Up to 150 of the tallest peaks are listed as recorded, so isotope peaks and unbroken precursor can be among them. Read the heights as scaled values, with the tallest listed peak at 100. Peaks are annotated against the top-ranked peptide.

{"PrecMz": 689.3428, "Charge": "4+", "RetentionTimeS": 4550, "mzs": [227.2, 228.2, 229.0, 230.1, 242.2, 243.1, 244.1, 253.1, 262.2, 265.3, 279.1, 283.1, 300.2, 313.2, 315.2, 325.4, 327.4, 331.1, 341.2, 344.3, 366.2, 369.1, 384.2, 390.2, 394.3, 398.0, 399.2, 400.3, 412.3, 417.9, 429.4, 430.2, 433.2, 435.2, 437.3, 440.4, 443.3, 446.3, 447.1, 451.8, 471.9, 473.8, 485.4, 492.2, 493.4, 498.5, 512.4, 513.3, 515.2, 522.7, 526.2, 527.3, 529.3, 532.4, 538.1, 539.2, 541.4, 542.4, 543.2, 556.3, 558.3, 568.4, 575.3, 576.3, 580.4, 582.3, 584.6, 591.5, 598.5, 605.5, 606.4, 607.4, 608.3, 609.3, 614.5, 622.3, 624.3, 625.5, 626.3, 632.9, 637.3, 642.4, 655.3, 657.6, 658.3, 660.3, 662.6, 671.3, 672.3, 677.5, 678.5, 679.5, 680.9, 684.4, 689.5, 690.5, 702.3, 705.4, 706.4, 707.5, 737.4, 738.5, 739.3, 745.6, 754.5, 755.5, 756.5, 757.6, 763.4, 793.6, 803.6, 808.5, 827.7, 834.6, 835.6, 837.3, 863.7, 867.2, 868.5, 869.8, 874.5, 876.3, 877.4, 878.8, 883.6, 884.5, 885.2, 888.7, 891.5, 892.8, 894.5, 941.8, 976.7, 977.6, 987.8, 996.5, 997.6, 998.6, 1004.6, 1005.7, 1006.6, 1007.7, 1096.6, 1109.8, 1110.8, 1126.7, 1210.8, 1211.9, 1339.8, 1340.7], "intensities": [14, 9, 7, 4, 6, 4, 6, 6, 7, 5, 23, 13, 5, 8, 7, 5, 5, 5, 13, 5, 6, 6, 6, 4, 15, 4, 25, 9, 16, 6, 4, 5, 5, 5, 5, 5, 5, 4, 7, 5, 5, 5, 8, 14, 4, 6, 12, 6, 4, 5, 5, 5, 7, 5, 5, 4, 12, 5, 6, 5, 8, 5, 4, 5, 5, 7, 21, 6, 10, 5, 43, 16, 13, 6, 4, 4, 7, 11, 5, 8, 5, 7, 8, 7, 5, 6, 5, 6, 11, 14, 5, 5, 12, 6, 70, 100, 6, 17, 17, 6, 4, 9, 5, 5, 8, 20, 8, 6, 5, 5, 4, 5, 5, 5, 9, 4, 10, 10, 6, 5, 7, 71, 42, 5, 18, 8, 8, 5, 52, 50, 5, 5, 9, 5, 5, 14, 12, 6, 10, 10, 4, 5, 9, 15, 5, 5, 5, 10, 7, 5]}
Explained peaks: 262.2 = y2, 399.2 = y3, 400.3 = y3 isotope, 417.9 = b7^2+, 492.2 = b4, 512.4 = y4, 606.4 = b5, 607.4 = b5 isotope, 625.5 = y5, 626.3 = y5 isotope, 705.4 = b6, 754.5 = y6, 827.7 = y14^2+, 834.6 = b7, 867.2 = y15-H2O^2+ or y23^3+, 874.5 = b8-NH3, 876.3 = y15^2+, 883.6 = y7, 884.5 = y7 isotope, 891.5 = b8, 996.5 = y8, 1004.6 = b9, 1109.8 = y9, 1110.8 = y9 isotope, 1210.8 = y10, 1339.8 = y11, 1340.7 = y11 isotope
Best candidate: RDGYNVEGLPENAETLIEEIIHDK (confidence 0.99)
Modified residues: none; Calculated monoisotopic mass: 2753.3508 Da; Error: -3.2 ppm; Bond coverage: 17 of 23; Order not shown by the fragments: R1-Y4, E11-A13, D23-K24

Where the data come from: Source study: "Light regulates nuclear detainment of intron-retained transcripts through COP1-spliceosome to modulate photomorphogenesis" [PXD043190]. Material from Arabidopsis thaliana was analysed. Enzymatic digestion was performed using trypsin. Instrument = Orbitrap Fusion; fragmentation = HCD. Fragment tolerance: 0.5 m/z.